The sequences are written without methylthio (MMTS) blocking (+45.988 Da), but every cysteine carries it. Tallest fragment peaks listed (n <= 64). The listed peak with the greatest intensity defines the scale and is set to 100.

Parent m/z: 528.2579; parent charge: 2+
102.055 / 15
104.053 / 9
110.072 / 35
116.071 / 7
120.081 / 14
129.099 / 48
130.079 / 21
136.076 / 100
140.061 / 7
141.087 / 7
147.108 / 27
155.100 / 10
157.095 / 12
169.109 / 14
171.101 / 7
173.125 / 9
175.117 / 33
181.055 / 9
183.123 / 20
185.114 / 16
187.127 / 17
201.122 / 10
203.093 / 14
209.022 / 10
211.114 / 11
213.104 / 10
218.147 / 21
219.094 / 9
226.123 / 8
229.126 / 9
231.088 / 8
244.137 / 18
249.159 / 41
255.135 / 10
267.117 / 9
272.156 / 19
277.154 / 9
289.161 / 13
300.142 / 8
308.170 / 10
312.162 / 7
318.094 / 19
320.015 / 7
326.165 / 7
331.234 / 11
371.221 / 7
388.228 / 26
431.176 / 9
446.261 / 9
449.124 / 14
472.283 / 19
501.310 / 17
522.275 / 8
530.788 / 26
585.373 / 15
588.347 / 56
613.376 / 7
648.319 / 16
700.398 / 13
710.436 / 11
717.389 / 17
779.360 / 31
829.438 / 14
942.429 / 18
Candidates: {"IYMSDDLAK": "very high, 99%"}
Mods: none; Chemical formula: C46H74N10O16S; Matched intensity: 29%; Bond coverage: 6 of 8; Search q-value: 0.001; Residues the ladder does not order: S4-D5, A8-K9
Explained peaks:
102.055 / 15 (?)
104.053 / 9 (M immonium)
110.072 / 35 (?)
116.071 / 7 (?)
120.081 / 14 (?)
129.099 / 48 (?)
130.079 / 21 (?)
136.076 / 100 (Y immonium)
140.061 / 7 (?)
141.087 / 7 (?)
147.108 / 27 (?)
155.100 / 10 (?)
157.095 / 12 (?)
169.109 / 14 (?)
171.101 / 7 (?)
173.125 / 9 (?)
175.117 / 33 (?)
181.055 / 9 (?)
183.123 / 20 (?)
185.114 / 16 (?)
187.127 / 17 (?)
201.122 / 10 (y2-NH3)
203.093 / 14 (?)
209.022 / 10 (?)
211.114 / 11 (?)
213.104 / 10 (?)
218.147 / 21 (y2)
219.094 / 9 (?)
226.123 / 8 (?)
229.126 / 9 (?)
231.088 / 8 (?)
244.137 / 18 (?)
249.159 / 41 (a2)
255.135 / 10 (?)
267.117 / 9 (?)
272.156 / 19 (?)
277.154 / 9 (b2)
289.161 / 13 (?)
300.142 / 8 (?)
308.170 / 10 (?)
312.162 / 7 (?)
318.094 / 19 (internal-SDD)
320.015 / 7 (?)
326.165 / 7 (?)
331.234 / 11 (y3)
371.221 / 7 (?)
388.228 / 26 (?)
431.176 / 9 (internal-SDDL)
446.261 / 9 (y4)
449.124 / 14 (?)
472.283 / 19 (?)
501.310 / 17 (?)
522.275 / 8 (?)
530.788 / 26 (?)
585.373 / 15 (?)
588.347 / 56 (?)
613.376 / 7 (?)
648.319 / 16 (y6)
700.398 / 13 (?)
710.436 / 11 (?)
717.389 / 17 (?)
779.360 / 31 (y7)
829.438 / 14 (?)
942.429 / 18 (y8)

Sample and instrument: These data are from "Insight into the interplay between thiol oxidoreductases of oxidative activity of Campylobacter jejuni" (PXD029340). The sample material stems from Campylobacter jejuni subsp. jejuni 81116. Periplasmic extracts (TSE osmotic shock), TCA precipitation, TCEP reduction, MMTS blocking, trypsin digestion, Oasis SPE; nanoAcquity UPLC BEH C18 (160 min ACN gradient) coupled to Q Exactive; pooled samples also measured in three m/z ranges. Conditions of this sample: strain: 81116; genome: CP000814; material: cells; extract: periplasmic proteins (osmotic shock, TCA precipitation); medium: BHI with 5% fetal bovine serum; time: 16-18 h; setting: microaerobic, 37 °C. Proteolysis: trypsin. Instrument used: Q Exactive.